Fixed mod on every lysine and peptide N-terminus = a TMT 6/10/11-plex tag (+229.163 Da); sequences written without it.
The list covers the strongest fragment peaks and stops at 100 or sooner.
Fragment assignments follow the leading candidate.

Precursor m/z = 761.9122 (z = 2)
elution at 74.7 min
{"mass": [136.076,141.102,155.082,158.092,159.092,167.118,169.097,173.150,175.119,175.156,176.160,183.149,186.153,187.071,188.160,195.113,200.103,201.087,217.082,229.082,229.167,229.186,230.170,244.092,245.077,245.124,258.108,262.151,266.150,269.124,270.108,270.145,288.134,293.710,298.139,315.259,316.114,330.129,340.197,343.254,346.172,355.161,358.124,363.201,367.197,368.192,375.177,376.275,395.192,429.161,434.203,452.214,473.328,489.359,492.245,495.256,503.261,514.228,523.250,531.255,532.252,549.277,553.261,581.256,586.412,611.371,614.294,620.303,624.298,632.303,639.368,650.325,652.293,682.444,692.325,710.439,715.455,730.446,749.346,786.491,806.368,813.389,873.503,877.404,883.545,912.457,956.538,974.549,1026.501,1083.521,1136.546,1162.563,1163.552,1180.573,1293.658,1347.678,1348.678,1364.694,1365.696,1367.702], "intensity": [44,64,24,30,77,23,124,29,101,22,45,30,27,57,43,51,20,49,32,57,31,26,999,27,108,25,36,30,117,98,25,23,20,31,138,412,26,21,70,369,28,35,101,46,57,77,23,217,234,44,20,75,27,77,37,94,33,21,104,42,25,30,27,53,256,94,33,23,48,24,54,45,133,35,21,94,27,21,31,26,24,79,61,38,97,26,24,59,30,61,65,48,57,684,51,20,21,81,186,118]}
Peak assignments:
175.12	y(1)
262.15	y(2)
363.20	y(3)
549.28	y(4)
650.33	y(5)
813.39	y(6)
912.46	y(7)
1026.50	y(8)
1083.52	y(9)
1180.57	y(10)
343.25	b(1)
611.37	b(4)
710.44	b(5)
873.50	b(6)
974.55	b(7)
158.09	y(1)-NH3
245.12	y(2)-NH3
346.17	y(3)-NH3
532.25	y(4)-NH3
1162.56	y(10)-H2O
1163.55	y(10)-NH3
956.54	b(7)-H2O
315.26	a(1)
682.44	a(5)
269.12	PGN internal
368.19	PGNV internal
434.20	GNVY internal
531.26	PGNVY internal
632.30	PGNVYT internal
136.08	Y immonium
159.09	W immonium
230.17	cleaved tag
Sequence: LPGNVYTWTSR (confidence 0.99)
Modified residues: only the fixed ones; Calculated monoisotopic mass: 1521.8143 Da; Share of listed intensity explained: 49%; Bond coverage: 10 of 10; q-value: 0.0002; Source protein: Tripeptidyl-peptidase 2 (TppII, Q9V6K1); Order not fixed by the main ion series: none

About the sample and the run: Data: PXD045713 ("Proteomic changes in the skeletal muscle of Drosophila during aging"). This sample is of Drosophila melanogaster origin. Conditions of this sample: run type: fraction series; strain: w1118; material: thorax (skeletal muscle), male; mixed conditions: age 1 week and 8 weeks; fraction: 10. Proteins were proteolysed with trypsin. Precursors were fragmented using HCD; instrument: Orbitrap Fusion.